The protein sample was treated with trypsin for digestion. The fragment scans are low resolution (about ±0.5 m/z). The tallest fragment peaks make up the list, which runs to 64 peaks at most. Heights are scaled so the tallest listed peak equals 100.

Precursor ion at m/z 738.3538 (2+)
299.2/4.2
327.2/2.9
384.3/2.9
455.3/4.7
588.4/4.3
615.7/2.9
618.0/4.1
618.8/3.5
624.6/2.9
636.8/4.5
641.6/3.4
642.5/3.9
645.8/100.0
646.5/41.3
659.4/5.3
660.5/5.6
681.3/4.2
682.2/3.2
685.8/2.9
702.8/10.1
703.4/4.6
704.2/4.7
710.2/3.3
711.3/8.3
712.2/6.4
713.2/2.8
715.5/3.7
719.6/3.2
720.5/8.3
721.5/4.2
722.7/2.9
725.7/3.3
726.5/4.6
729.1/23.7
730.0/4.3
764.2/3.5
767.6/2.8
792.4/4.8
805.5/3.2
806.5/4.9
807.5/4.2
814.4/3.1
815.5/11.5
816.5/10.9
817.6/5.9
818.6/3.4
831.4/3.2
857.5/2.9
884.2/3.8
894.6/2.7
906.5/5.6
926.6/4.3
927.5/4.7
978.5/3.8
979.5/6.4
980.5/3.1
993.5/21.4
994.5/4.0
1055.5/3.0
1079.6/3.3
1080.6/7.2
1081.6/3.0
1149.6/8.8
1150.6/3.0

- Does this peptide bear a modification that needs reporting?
  No.

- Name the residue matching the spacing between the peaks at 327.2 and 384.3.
  Subtraction gives 57.1, which matches the residue mass of glycine (G) (57.0).

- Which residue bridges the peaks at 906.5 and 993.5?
  Taking the difference yields 87.0, in agreement with serine (S), residue mass 87.0.

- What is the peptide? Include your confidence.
  YYGVSNFGPVNMK
Certainty: 0.99

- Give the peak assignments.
  parent-H2O++: 729.1
y9: 993.5
y11: 1149.6
y8: 906.5
y7: 792.4
a4: 455.3
y5: 588.4
a2: 299.2
y9 M+1: 994.5
b7: 831.4
b7-NH3: 814.4
y11 M+1: 1150.6
b3: 384.3
b2: 327.2

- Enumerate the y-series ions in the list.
  y5, y7, y8, y9 and y11.